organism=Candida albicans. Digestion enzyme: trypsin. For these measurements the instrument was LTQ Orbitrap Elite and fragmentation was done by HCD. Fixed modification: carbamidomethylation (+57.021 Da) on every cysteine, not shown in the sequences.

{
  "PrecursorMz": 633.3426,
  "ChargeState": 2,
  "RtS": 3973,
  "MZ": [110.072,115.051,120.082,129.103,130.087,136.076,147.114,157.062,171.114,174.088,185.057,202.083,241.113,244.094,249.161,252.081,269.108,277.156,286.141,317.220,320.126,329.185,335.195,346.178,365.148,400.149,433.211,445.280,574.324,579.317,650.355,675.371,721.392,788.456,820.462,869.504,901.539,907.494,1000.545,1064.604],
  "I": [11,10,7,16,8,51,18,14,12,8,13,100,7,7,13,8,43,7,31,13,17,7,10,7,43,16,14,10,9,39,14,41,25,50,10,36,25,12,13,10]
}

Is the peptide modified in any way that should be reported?
No, none to report.

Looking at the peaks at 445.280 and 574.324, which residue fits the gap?
The gap equals 129.044 and corresponds to glutamate (E), which has a residue mass of 129.043.

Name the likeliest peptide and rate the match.
SNYLITEQGIK (99%)

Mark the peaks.
129.103,y(1)-H2O
130.087,y(1)-NH3
136.076,immonium Y
147.114,y(1)
171.114,int. GI
174.088,a(2)
185.057,b(2)-NH3
202.083,b(2)
249.161,int. YL-CO
277.156,int. YL
317.220,y(3)
329.185,y(6)-H2O^2+
365.148,b(3)
445.280,y(4)
574.324,y(5)
675.371,y(6)
788.456,y(7)
901.539,y(8)
1064.604,y(9)

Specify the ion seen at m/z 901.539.
You are looking at y(8) at m/z 901.539, which corresponds to the last 8 residues (LITEQGIK), charge 1+.

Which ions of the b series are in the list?
b2 and b3.

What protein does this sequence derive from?
F-actin-capping protein subunit alpha (CAP01, Q5A893), residues 163 to 173.